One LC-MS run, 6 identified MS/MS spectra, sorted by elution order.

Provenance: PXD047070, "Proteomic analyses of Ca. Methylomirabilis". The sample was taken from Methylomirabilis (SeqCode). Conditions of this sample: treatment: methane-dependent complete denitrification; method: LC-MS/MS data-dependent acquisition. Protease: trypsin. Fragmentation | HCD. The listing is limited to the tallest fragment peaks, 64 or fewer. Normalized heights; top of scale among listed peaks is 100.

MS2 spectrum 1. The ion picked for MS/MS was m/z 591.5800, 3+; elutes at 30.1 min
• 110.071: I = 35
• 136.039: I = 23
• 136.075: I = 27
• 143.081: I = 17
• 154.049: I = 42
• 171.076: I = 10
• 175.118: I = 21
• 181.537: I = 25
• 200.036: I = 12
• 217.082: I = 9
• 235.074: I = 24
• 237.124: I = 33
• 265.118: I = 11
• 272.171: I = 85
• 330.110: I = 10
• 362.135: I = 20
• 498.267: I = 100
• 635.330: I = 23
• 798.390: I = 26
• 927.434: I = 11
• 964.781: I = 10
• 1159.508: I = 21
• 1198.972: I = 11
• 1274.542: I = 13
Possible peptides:
1) SM[Oxidation]TYDTMEYHPEPR (almost certain, 99%)
Fragment assignments:
110.071: Imm-H
136.075: Imm-Y
171.076: b(2)-CH4SO
175.118: y(1)
217.082: int(DT)
235.074: b(2)
237.124: int(TY-CO)
265.118: int(TY)
272.171: y(2)
362.135: int(TME)
498.267: y(4)
635.330: y(5)
798.390: y(6)
927.434: y(7)
1159.508: y(9)
1274.542: y(10)

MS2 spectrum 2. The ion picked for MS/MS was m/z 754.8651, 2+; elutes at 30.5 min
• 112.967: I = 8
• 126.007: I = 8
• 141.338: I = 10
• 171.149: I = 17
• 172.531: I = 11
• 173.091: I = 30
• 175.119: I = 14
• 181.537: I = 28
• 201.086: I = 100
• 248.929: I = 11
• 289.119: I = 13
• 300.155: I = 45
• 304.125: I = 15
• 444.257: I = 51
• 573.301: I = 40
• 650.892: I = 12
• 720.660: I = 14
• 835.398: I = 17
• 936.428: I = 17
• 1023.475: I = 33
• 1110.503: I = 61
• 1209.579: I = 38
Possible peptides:
1) AEVVSSTFDEPATR (almost certain, 99%)
Fragment assignments:
173.091: a(2)
175.119: y(1)
201.086: b(2)
300.155: b(3)
444.257: y(4)
573.301: y(5)
835.398: y(7)
936.428: b(9)
1023.475: y(9)
1110.503: y(10)
1209.579: y(11)

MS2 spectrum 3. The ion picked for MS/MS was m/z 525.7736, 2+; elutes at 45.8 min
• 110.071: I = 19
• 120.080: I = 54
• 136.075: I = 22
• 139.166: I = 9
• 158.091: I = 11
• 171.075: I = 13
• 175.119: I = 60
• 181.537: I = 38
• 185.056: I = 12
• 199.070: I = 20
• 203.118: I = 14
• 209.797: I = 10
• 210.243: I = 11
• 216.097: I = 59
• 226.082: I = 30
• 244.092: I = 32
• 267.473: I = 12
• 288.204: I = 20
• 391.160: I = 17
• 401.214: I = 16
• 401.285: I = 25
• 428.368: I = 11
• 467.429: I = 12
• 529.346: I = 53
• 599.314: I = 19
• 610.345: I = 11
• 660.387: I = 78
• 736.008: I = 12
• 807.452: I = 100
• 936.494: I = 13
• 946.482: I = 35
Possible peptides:
1) NEFMQLIR (almost certain, 99%)
Fragment assignments:
120.080: Imm-F
158.091: y(1)-NH3
175.119: y(1)
216.097: a(2)
226.082: b(2)-H2O
244.092: b(2)
288.204: y(2)
391.160: b(3)
401.285: y(3)
529.346: y(4)
660.387: y(5)
807.452: y(6)
936.494: y(7)

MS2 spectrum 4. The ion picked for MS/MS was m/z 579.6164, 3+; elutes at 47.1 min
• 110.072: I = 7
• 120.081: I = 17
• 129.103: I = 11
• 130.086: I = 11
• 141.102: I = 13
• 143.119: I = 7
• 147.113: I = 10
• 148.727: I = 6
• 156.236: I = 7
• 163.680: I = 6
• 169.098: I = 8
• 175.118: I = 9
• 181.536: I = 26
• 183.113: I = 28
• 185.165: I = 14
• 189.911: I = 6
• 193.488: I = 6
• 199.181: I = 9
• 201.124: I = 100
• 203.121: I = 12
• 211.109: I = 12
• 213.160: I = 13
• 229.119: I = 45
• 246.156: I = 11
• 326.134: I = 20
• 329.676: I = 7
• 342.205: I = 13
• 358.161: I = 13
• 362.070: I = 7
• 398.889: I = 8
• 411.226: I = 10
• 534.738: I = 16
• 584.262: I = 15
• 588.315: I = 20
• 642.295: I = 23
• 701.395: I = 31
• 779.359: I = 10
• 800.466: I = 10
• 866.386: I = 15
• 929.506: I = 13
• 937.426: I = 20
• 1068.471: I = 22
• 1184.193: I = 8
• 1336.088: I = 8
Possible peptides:
1) EVDLIVMASHGYSGMK (almost certain, 99%)
Fragment assignments:
110.072: Imm-H
129.103: y(1)-H2O
130.086: y(1)-NH3
147.113: y(1)
185.165: int(IV-CO)
201.124: a(2)
211.109: b(2)-H2O
213.160: int(IV)
229.119: b(2)
326.134: b(3)-H2O
342.205: int(DLI)
534.738: y(10)++
584.262: y(11)++
642.295: y(6)
779.359: y(7)
866.386: y(8)
937.426: y(9)
1068.471: y(10)

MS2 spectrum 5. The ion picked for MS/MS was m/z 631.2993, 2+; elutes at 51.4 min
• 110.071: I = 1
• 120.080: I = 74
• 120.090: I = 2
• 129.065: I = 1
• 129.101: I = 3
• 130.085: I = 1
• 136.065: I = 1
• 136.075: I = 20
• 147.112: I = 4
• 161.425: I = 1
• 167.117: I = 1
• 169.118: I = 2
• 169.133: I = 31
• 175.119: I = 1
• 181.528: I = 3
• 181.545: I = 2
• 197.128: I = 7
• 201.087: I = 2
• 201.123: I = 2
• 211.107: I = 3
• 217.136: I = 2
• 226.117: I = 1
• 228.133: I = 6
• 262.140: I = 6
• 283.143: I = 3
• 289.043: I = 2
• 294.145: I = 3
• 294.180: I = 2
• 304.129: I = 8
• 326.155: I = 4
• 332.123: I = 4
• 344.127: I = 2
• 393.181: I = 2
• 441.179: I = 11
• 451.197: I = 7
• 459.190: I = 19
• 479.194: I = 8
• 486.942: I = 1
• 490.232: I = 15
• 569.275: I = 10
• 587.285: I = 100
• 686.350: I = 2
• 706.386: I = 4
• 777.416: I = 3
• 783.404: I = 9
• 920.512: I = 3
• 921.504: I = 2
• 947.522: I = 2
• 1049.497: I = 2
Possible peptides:
1) [Gln->pyro-Glu]-QGYFPVPPMDK (almost certain, 99%)
Fragment assignments:
120.080: Imm-F
129.101: y(1)-H2O
130.085: y(1)-NH3
136.075: Imm-Y
147.112: y(1)
169.133: int(PV-CO)
197.128: int(PV)
262.140: y(2)
294.145: y(5)++
294.180: int(PVP)
304.129: a(3)
332.123: b(3)
344.127: int(PMD)
393.181: y(3)
441.179: int(PPMD)
451.197: a(4)
479.194: b(4)
490.232: y(4)
569.275: y(5)-H2O
587.285: y(5)
686.350: y(6)
783.404: y(7)

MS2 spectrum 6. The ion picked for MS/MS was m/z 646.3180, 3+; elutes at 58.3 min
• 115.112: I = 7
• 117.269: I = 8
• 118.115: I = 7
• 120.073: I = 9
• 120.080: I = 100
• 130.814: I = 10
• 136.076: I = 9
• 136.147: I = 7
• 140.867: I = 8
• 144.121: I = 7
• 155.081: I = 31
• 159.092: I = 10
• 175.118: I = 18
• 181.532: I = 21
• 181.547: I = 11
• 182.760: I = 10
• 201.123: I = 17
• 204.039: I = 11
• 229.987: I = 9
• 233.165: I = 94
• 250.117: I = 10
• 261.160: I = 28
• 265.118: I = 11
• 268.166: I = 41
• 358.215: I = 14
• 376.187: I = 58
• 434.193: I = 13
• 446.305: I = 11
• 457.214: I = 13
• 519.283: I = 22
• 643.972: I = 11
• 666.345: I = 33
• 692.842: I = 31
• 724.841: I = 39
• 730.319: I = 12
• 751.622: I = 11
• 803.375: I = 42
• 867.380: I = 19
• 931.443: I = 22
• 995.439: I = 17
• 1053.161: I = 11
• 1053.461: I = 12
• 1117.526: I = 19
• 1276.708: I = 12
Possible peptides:
1) FIDLPGLWQHFSM[Oxidation]SSR (highly likely, 90%)
Fragment assignments:
120.080: Imm-F
155.081: int(PG)
159.092: Imm-W
175.118: y(1)
233.165: a(2)
261.160: b(2)
268.166: int(LPG)
376.187: b(3)
434.193: y(7)++
692.842: y(12)-CH4SO++
724.841: y(12)++
730.319: y(6)
803.375: y(7)-CH4SO
867.380: y(7)
931.443: y(8)-CH4SO
995.439: y(8)